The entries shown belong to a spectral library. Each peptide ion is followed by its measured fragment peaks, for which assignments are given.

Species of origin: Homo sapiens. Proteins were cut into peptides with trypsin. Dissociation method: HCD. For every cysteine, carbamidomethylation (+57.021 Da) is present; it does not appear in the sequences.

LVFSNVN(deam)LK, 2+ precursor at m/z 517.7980
mz: 120.081, int: 26 (imm F)
mz: 129.102, int: 8 (y1-H2O)
mz: 130.087, int: 4 (y1-NH3)
mz: 136.076, int: 6
mz: 147.113, int: 8 (y1)
mz: 159.092, int: 1
mz: 175.119, int: 2
mz: 185.165, int: 96 (a2)
mz: 186.124, int: 2 (NV-CO internal)
mz: 201.124, int: 2
mz: 202.083, int: 4 (SN internal)
mz: 207.113, int: 4 (FS-CO internal)
mz: 213.160, int: 28 (b2)
mz: 214.119, int: 4 (NV internal)
mz: 219.150, int: 3
mz: 233.164, int: 1
mz: 235.107, int: 3 (FS internal)
mz: 242.186, int: 2 (y2-H2O)
mz: 251.139, int: 2
mz: 260.197, int: 18 (y2)
mz: 301.151, int: 3 (SNV internal)
mz: 322.177, int: 1
mz: 329.146, int: 6 (NVN(deam) internal)
mz: 331.138, int: 2 (FSN-H2O internal)
mz: 349.150, int: 7 (FSN internal)
mz: 357.213, int: 2 (y3-H2O)
mz: 375.224, int: 14 (y3)
mz: 398.166, int: 1
mz: 399.153, int: 2
mz: 411.723, int: 2 (y7++)
mz: 416.177, int: 8 (SNVN(deam) internal)
mz: 420.223, int: 5
mz: 448.219, int: 4 (VFSN internal)
mz: 474.291, int: 5 (y4)
mz: 529.265, int: 2
mz: 545.235, int: 2
mz: 546.222, int: 2
mz: 559.252, int: 1
mz: 563.246, int: 14
mz: 571.310, int: 2 (y5-NH3)
mz: 572.274, int: 1
mz: 588.336, int: 11 (y5)
mz: 605.888, int: 1
mz: 613.311, int: 2
mz: 631.311, int: 2
mz: 641.297, int: 2
mz: 648.336, int: 1
mz: 657.356, int: 2 (y6-H2O)
mz: 658.327, int: 2
mz: 659.302, int: 3
mz: 675.367, int: 30 (y6)
mz: 677.327, int: 1
mz: 701.308, int: 1
mz: 772.422, int: 2
mz: 804.424, int: 6 (y7-H2O)
mz: 821.446, int: 3
mz: 822.435, int: 100 (y7)
mz: 921.507, int: 10 (y8)
Confidence: 99%

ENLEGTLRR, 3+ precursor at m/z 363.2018
mz: 112.088, int: 9 (imm R-NH3)
mz: 113.072, int: 4
mz: 131.083, int: 5 (GT-CO internal)
mz: 139.051, int: 3
mz: 155.119, int: 3
mz: 157.109, int: 4 (y1-H2O)
mz: 158.094, int: 5 (y1-NH3)
mz: 159.078, int: 5 (GT internal)
mz: 169.062, int: 3
mz: 175.120, int: 56 (y1)
mz: 181.062, int: 22
mz: 183.114, int: 14
mz: 187.145, int: 3 (TL-CO internal)
mz: 199.072, int: 3
mz: 200.141, int: 6
mz: 209.057, int: 18
mz: 215.141, int: 12 (TL internal)
mz: 222.658, int: 4 (y3++)
mz: 226.084, int: 23 (b2-H2O)
mz: 243.136, int: 6 (LE internal)
mz: 253.168, int: 3
mz: 262.161, int: 4
mz: 264.668, int: 3 (y4-NH3++)
mz: 266.152, int: 3
mz: 271.192, int: 4
mz: 273.181, int: 5 (y4++)
mz: 279.679, int: 3
mz: 284.174, int: 4
mz: 292.687, int: 15 (y5-H2O++)
mz: 293.183, int: 6 (y5-NH3++)
mz: 294.147, int: 86
mz: 301.692, int: 100 (y5++)
mz: 311.173, int: 9
mz: 314.196, int: 23 (y2-NH3)
mz: 337.189, int: 8
mz: 339.168, int: 10 (b3-H2O)
mz: 348.203, int: 3
mz: 355.200, int: 4
mz: 357.209, int: 51 (y6-H2O++)
mz: 366.214, int: 38 (y6++)
mz: 377.185, int: 7
mz: 384.275, int: 5
mz: 404.746, int: 3
mz: 405.242, int: 4
mz: 422.757, int: 23 (y7++)
mz: 423.191, int: 7
mz: 427.280, int: 26 (y3-NH3)
mz: 428.265, int: 11 (GTLR internal)
mz: 444.306, int: 4 (y3)
mz: 446.274, int: 11
mz: 462.259, int: 8
mz: 471.267, int: 4 (y8-NH3++)
mz: 479.778, int: 4 (y8++)
mz: 528.330, int: 5 (y4-NH3)
mz: 539.298, int: 6
mz: 542.340, int: 4
mz: 557.307, int: 14
mz: 575.322, int: 4
mz: 585.351, int: 13 (y5-NH3)
mz: 602.380, int: 4 (y5)
mz: 670.395, int: 4
mz: 671.388, int: 4
mz: 688.407, int: 3
mz: 714.391, int: 5 (y6-NH3)
Confidence: 99%

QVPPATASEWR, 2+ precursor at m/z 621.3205
mz: 110.072, int: 2
mz: 120.082, int: 3
mz: 129.103, int: 3
mz: 136.076, int: 2
mz: 141.103, int: 1 (PA-CO internal)
mz: 155.118, int: 1
mz: 169.098, int: 2 (PA internal)
mz: 175.120, int: 3 (y1)
mz: 182.082, int: 4
mz: 182.130, int: 6
mz: 183.114, int: 9
mz: 185.166, int: 2
mz: 191.119, int: 1
mz: 195.114, int: 1 (PP internal)
mz: 200.141, int: 17 (a2)
mz: 209.093, int: 2
mz: 210.125, int: 5 (b2-H2O)
mz: 211.109, int: 2 (b2-NH3)
mz: 213.160, int: 3
mz: 228.135, int: 5 (b2)
mz: 233.132, int: 1
mz: 249.100, int: 2
mz: 266.151, int: 2 (PPA internal)
mz: 279.135, int: 18
mz: 284.011, int: 3
mz: 308.163, int: 1 (b3-NH3)
mz: 361.200, int: 11 (y2)
mz: 390.169, int: 1
mz: 450.224, int: 4 (y8-H2O++)
mz: 457.715, int: 4
mz: 459.230, int: 15 (y8++)
mz: 498.750, int: 3 (y9-H2O++)
mz: 507.757, int: 100 (y9++)
mz: 509.995, int: 2
mz: 577.275, int: 3 (y4)
mz: 612.320, int: 2 (precursor-H2O++)
mz: 648.315, int: 4 (y5)
mz: 654.316, int: 4
mz: 749.361, int: 8 (y6)
mz: 820.399, int: 7 (y7)
mz: 875.433, int: 1
mz: 917.452, int: 20 (y8)
mz: 996.494, int: 2 (y9-H2O)
mz: 997.489, int: 2 (y9-H2O M+1)
mz: 1014.506, int: 40 (y9)
Confidence: 99%

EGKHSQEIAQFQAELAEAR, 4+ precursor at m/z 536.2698
mz: 101.071, int: 21 (imm Q)
mz: 102.055, int: 20 (a1)
mz: 110.071, int: 12 (imm H)
mz: 120.081, int: 100 (imm F)
mz: 129.066, int: 5
mz: 129.102, int: 24
mz: 130.086, int: 9
mz: 136.075, int: 18
mz: 147.112, int: 12
mz: 149.044, int: 7
mz: 157.133, int: 8
mz: 158.092, int: 7 (y1-NH3)
mz: 159.091, int: 7
mz: 159.112, int: 17
mz: 165.101, int: 5
mz: 167.055, int: 12
mz: 173.092, int: 4
mz: 175.118, int: 21 (y1)
mz: 183.112, int: 27
mz: 183.149, int: 10
mz: 185.128, int: 9
mz: 185.164, int: 27
mz: 200.102, int: 7
mz: 201.087, int: 13
mz: 201.123, int: 53
mz: 213.159, int: 10
mz: 226.154, int: 9
mz: 229.115, int: 15
mz: 244.165, int: 4
mz: 246.155, int: 32 (y2)
mz: 246.180, int: 11
mz: 276.133, int: 10
mz: 281.051, int: 10
mz: 299.061, int: 41
mz: 323.207, int: 4
mz: 324.190, int: 11
mz: 365.183, int: 9
mz: 375.196, int: 8 (y3)
mz: 415.035, int: 15
mz: 415.220, int: 4
mz: 446.234, int: 28 (y4)
mz: 458.327, int: 5
mz: 469.313, int: 19
mz: 481.736, int: 4 (b9-H2O++)
mz: 486.254, int: 12
mz: 490.748, int: 7 (b9++)
mz: 499.252, int: 10
mz: 528.772, int: 5
mz: 546.262, int: 10 (b10-NH3++)
mz: 554.774, int: 13 (b10++)
mz: 559.319, int: 35 (y5)
mz: 599.340, int: 4
mz: 628.306, int: 4 (b11++)
mz: 659.819, int: 8
mz: 660.397, int: 28
mz: 688.356, int: 17 (y6)
mz: 731.423, int: 28
mz: 759.394, int: 31 (y7)
mz: 784.392, int: 5
mz: 796.362, int: 4 (b7)
mz: 844.511, int: 26
mz: 845.504, int: 9
mz: 859.485, int: 18
mz: 860.394, int: 8
Confidence: 99%